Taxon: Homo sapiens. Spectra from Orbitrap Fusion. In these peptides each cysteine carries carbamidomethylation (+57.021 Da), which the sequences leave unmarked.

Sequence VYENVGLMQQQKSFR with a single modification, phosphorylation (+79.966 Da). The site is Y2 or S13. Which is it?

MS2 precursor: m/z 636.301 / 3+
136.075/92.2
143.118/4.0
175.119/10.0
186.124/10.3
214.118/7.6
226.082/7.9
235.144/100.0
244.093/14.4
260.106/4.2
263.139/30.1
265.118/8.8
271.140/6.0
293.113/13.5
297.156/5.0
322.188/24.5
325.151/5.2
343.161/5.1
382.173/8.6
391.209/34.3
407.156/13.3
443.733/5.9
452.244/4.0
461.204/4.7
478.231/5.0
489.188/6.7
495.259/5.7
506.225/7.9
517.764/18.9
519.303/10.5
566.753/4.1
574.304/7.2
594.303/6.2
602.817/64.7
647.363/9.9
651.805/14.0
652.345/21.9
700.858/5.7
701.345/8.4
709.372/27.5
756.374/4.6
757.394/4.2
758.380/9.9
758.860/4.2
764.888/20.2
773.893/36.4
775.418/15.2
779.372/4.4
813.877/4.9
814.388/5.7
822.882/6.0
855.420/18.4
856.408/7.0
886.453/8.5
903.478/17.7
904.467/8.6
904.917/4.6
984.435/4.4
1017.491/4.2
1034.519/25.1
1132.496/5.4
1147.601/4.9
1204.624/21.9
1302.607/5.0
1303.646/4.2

Assigned site S13: VYENVGLMQQQKS(+79.97)FR. Ion(s) b2 at 263.139, y10^2+ at 651.805 and y11^2+ at 701.345: match for S13, no match for Y2.

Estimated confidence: 0.99
Interpreted peaks: 136.075 is Y immonium | 175.119 is y1 | 186.124 is internal-NV-28 | 214.118 is internal-NV | 226.082 is internal-EN-18 | 235.144 is a2 | 244.093 is internal-EN | 260.106 is internal-MQ | 263.139 is b2 | 265.118 is internal-YE-28 | 271.140 is internal-NVG | 293.113 is internal-YE | 322.188 is y2 | 325.151 is internal-ENV-18 | 343.161 is internal-ENV | 391.209 is y3-98 | 407.156 is internal-YEN | 452.244 is y7-98^2+ | 478.231 is a4 | 489.188 is y3 | 506.225 is b4 | 517.764 is y8-98^2+ | 519.303 is y4-98 | 566.753 is y8^2+ | 574.304 is y9-98^2+ | 602.817 is y10-98^2+ | 647.363 is y5-98 | 651.805 is y10^2+ | 652.345 is y11-98^2+ | 700.858 is b12-18^2+ | 701.345 is y11^2+ | 709.372 is y12-98^2+ | 757.394 is b7-18 | 773.893 is y13-98^2+ | 813.877 is y13-18^2+ | 814.388 is y13-18^2+ isotope | 822.882 is y13^2+ | 903.478 is y7-98 | 904.467 is y7-98 isotope | 984.435 is y7-17 | 1132.496 is y8 | 1147.601 is y9-98 | 1204.624 is y10-98 | 1302.607 is y10